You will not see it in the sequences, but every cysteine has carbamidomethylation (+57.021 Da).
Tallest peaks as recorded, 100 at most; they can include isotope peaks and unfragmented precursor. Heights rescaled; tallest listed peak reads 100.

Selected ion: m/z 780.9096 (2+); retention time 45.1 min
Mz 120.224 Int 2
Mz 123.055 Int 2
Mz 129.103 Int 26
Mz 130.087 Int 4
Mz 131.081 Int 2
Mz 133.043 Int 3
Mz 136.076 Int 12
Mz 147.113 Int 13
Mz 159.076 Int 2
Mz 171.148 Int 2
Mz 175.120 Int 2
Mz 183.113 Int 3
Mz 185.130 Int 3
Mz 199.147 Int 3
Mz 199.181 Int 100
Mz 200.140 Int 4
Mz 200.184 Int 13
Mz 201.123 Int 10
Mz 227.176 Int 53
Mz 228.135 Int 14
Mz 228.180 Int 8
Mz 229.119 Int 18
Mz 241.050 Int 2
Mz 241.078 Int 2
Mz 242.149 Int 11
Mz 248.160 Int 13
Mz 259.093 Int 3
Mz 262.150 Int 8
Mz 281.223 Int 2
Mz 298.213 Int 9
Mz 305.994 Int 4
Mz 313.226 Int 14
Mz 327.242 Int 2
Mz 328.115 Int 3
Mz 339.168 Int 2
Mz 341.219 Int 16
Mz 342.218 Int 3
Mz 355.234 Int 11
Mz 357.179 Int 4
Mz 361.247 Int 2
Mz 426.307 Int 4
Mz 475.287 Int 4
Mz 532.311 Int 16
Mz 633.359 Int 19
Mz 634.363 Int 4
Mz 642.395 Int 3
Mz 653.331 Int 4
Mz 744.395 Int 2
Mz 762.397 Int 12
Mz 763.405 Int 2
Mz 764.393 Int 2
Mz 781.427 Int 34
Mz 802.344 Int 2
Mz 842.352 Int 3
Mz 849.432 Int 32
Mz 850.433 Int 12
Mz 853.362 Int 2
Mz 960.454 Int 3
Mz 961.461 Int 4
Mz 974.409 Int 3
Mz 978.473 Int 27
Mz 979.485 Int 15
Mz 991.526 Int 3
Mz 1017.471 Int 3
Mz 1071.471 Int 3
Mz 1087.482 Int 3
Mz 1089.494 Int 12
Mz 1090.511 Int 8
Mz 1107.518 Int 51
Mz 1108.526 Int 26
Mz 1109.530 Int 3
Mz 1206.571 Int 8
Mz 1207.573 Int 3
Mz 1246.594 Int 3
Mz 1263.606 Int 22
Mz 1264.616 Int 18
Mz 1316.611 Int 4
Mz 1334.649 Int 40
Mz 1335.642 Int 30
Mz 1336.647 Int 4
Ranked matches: {"IIAGVEESETGNITK": "confident, 99%"}
Modified residues: none | Formula: C66H113N17O26 | Calculated monoisotopic mass: 1559.8043 Da | Explained intensity: 79% | Bonds covered: 13 of 14 | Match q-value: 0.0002 | Stretches of unproven order: none
Assigned peaks:
199.181,a2
227.176,b2
1107.518,y10
1334.649,y13
849.432,y8
1335.642,y13 13C
978.473,y9
129.103,y1-H2O
1108.526,y10 13C
1263.606,y12
633.359,y6
1264.616,y12 13C
229.119,VE internal
532.311,y5
341.219,IAGV internal
979.485,y9 13C
228.135,NI internal
147.113,y1
200.184,a2 13C
248.160,y2
850.433,y8 13C
762.397,y7
242.149,IAG internal
355.234,b4
201.123,VE-CO internal
298.213,b3
228.180,b2 13C
200.140,NI-CO internal
634.363,y6 13C
1336.647,y13 13C2
357.179,AGVE internal
475.287,y4
130.087,y1-NH3
1109.530,y10 13C2
185.130,IA internal
259.093,EE internal
763.405,y7 13C
744.395,y7-H2O
131.081,TG-CO internal
361.247,y3
327.242,a4
159.076,TG internal

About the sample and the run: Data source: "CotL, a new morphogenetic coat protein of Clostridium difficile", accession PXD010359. The sample was prepared from Clostridioides difficile 630. Experimental condition: strain: 630; material: spores; extract: total spore proteins, urea 8 M. Protease for the digest: trypsin. Mass spectrometer: Q Exactive HF. Fragmentation method: HCD.